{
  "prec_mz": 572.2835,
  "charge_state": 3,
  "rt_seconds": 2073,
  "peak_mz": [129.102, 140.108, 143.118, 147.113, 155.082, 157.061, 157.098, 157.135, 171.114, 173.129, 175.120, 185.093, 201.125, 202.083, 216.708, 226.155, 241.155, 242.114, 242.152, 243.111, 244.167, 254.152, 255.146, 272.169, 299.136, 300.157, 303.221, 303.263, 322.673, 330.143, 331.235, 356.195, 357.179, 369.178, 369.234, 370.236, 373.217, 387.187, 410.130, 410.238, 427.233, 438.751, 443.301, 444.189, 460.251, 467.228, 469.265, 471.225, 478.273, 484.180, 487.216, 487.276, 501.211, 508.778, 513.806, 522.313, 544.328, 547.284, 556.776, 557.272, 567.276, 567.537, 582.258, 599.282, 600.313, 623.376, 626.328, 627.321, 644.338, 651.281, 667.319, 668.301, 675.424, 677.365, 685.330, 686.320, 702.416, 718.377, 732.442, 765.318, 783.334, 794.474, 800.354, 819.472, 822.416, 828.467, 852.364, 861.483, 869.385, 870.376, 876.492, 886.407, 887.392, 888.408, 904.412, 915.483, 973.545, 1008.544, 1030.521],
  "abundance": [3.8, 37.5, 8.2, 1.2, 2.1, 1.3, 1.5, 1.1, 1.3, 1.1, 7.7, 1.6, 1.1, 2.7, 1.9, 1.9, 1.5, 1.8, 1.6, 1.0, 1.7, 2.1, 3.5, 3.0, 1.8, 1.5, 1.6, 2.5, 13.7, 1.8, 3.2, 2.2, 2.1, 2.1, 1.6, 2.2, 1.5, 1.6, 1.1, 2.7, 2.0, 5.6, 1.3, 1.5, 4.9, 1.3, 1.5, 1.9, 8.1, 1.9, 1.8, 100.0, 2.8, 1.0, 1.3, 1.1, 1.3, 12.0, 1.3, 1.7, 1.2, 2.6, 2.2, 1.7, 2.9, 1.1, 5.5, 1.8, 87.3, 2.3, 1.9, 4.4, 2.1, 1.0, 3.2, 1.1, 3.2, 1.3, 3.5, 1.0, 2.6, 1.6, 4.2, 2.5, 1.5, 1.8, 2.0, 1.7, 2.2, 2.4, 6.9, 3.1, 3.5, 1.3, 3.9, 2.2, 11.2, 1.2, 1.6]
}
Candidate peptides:
#1 SNQNGK(prop)DSK(prop)PSSTPR [highly likely]
Monoisotopic mass: 1713.8282 Da; Precursor mass error: +0.3 ppm; Intensity explained: 40%; Cleavages seen: 13 of 14; Taxon: Homo sapiens; Measured neutral mass: 1713.829 Da; Residues whose order the peaks leave open: S1-N2
Fragment annotation:
ion	m/z
y6	644.338
y6++	322.673
y5	547.284
y1	175.120
y6-H2O	626.328
y4	460.251
b6-NH3	668.301
b7	800.354
b8	887.392
y2-NH3	255.146
b6	685.330
y2	272.169
b5	501.211
b2	202.083
b7-NH3	783.334
b8-NH3	870.376
y8	915.483
y3-NH3	356.195
b8-H2O	869.385
int(GK(prop)D)	357.179
int(K(prop)DS-H2O)	369.178
b6-H2O	667.319
b5-NH3	484.180
b3	330.143
y6-NH3	627.321
y7	828.467
y9	1030.521
int(K(prop)DS)	387.187
y3	373.217
b4	444.189

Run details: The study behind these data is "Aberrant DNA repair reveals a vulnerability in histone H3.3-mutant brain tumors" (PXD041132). The sample comes from Homo sapiens. The sample: strain: U2OS; material: cells (histone gel bands from total extract). The peptides result from digestion with trypsin. Instrument and fragmentation method: Q Exactive HF, HCD.